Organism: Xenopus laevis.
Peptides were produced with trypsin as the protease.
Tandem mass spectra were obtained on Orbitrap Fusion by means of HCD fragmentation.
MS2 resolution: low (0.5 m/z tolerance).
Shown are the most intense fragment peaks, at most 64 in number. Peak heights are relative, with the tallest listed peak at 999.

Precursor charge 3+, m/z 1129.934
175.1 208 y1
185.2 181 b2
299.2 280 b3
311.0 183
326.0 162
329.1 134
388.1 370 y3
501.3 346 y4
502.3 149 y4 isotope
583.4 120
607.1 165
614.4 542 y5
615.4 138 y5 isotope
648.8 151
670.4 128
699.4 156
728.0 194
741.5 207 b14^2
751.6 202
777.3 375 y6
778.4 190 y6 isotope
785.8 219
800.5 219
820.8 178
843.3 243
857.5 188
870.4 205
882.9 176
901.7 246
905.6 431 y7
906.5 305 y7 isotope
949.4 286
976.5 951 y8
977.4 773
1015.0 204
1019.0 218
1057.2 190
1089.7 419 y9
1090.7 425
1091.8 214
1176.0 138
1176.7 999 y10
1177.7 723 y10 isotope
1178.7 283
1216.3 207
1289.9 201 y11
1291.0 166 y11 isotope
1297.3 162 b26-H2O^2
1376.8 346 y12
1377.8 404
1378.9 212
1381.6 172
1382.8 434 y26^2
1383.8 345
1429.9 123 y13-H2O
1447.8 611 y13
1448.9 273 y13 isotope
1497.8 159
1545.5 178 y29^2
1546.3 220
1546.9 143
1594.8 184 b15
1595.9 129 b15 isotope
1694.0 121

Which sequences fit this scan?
{"IANPVEGSNDRQVTITGSTASISLAQYLINVR": 0.99}